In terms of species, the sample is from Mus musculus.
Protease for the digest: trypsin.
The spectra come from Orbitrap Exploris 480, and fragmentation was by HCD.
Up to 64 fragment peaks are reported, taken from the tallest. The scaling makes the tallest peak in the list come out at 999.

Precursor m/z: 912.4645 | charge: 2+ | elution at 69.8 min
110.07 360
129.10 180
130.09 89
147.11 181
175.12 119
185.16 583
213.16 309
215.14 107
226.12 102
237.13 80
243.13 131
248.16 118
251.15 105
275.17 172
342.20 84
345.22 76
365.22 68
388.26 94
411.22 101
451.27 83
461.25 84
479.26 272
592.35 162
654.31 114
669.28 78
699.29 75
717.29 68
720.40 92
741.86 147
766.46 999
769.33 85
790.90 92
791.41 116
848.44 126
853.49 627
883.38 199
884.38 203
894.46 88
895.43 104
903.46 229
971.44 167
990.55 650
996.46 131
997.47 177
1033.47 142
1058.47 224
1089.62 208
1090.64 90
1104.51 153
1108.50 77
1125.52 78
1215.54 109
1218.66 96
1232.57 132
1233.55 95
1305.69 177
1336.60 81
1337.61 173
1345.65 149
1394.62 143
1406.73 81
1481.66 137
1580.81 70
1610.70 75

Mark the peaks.
m/z 175.12: y1 +R
m/z 345.22: y3 +GL
m/z 766.46: y7
m/z 853.49: y8 +S
m/z 990.55: y9 +H
m/z 1089.62: y10 +V
m/z 1218.66: y11 +E
m/z 1305.69: y12 +S
m/z 1406.73: y13 +T
m/z 1580.81: y15 +SS
m/z 790.90: y15^2+
m/z 971.44: b10
m/z 1058.47: b11 +S
m/z 226.12: b3-18
m/z 903.46: p-18^2+
m/z 237.13: internal VH
m/z 479.26: internal PPNIG
m/z 592.35: internal PPNIGL
m/z 110.07: imm(H)
m/z 791.41: y15^2+ isotope

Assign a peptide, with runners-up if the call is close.
GSVSSTSEVHSPPNIGLR (secure)

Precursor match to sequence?
The theoretical m/z is 912.4659, which gives an error of -1.6 ppm.